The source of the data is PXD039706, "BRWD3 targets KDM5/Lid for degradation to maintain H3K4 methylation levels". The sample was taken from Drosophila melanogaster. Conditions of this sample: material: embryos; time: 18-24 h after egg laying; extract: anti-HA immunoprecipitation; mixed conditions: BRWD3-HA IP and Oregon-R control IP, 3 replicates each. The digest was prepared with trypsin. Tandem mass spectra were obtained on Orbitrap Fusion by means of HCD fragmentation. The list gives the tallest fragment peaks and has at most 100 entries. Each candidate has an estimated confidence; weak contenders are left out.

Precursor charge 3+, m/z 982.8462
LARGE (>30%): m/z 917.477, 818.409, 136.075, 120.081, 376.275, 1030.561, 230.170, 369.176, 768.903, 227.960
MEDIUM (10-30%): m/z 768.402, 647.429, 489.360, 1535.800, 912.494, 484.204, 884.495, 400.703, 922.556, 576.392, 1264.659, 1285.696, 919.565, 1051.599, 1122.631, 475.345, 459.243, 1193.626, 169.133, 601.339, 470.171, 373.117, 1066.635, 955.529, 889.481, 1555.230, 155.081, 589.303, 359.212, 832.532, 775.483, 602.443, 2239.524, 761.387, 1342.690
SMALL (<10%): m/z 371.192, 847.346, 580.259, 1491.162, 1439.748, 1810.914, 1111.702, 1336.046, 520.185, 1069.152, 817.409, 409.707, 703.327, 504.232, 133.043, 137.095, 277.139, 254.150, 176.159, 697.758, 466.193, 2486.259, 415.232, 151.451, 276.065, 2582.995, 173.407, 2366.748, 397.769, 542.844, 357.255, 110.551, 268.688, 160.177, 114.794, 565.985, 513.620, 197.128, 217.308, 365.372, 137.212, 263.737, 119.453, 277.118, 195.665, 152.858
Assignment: [+229.1629]-ETEATGVLYAFPPC[+57.0215]DFSTELLK[+229.1629]
ID confidence: almost certain
Theoretical neutral mass: 2945.5138 Da; Explained intensity: 51%; Backbone bonds with an ion: 15 of 21; Measured neutral mass: 2945.517 Da; Stretches of unproven order: T2-E3, A4-T5, P12-D15, T18-E19
Labelled peaks:
120.08,immonium F
133.04,immonium C(cam)
136.08,immonium Y
230.17,tag ion
276.07,internal C[+57.0215]D
359.21,b(1)
373.12,internal PC[+57.0215]D
376.28,y(1)
470.17,internal PPC[+57.0215]D
489.36,y(2)
520.19,internal PC[+57.0215]DF
589.30,b(3)
602.44,y(3)
761.39,b(5)
768.40,y(11)^2
768.90,y(11)^2+i
818.41,b(6)
832.53,y(5)
889.48,a(7)
917.48,b(7)
919.57,y(6)
1030.56,b(8)
1066.64,y(7)
1193.63,b(9)
1264.66,b(10)
1535.80,y(11)